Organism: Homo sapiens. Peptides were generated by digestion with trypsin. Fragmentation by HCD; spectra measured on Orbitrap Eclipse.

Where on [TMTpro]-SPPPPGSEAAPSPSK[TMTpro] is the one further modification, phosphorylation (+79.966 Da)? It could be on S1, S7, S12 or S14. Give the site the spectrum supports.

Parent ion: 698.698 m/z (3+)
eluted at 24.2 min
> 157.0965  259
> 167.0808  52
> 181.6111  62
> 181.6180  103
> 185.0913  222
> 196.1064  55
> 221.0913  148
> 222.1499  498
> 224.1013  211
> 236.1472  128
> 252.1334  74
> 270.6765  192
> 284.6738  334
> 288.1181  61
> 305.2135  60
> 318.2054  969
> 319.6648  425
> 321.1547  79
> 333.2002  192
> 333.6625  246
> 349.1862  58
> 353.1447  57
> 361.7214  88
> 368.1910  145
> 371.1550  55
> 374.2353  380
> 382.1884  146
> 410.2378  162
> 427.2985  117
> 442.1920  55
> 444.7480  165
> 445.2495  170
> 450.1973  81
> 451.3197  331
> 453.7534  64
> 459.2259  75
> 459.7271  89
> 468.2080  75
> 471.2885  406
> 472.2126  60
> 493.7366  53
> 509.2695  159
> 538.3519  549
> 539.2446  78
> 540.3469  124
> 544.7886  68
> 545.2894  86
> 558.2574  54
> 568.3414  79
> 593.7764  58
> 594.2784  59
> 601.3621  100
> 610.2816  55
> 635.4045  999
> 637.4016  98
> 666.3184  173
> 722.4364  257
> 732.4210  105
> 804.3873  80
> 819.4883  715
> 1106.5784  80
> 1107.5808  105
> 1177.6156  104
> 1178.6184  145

S1 is the modified position, so the peptide reads [TMTpro]-S[Phospho]PPPPGSEAAPSPSK[TMTpro]. A modification at S1 accounts for b1 at 472.2126 and b3 at 666.3184, whereas one at S7 does not. Looking at b3 at 666.3184, y4 at 722.4364 and y5 at 819.4883, the match is with S1, not with S12. Supporting ion data: y3 2+ at 318.2054, y3 at 635.4045 and y5 at 819.4883. Fit: S1, not S14.

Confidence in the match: very strong
Interpreted peaks: y1 = 451.3197, y2 = 538.3519, y3 = 635.4045, y3 2+ = 318.2054, y4 = 722.4364, y4 2+ = 361.7214, y5 = 819.4883, b1 = 472.2126, b3 = 666.3184, b2-H3PO4 = 471.2885, b3-H3PO4 = 568.3414, b9-H3PO4 = 1106.5784, internal-PS-CO = 157.0965, internal-PS-H2O = 167.0808, internal-PS = 185.0913, internal-PPG = 252.1334, internal-SEA = 288.1181, internal-PPPG = 349.1862, internal-PGSE = 371.1550, internal-PGSEA = 442.1920, internal-PPGSE = 468.2080, internal-PPGSEA = 539.2446, tag ion = 305.2135, b9-H3PO4 iso1 = 1107.5808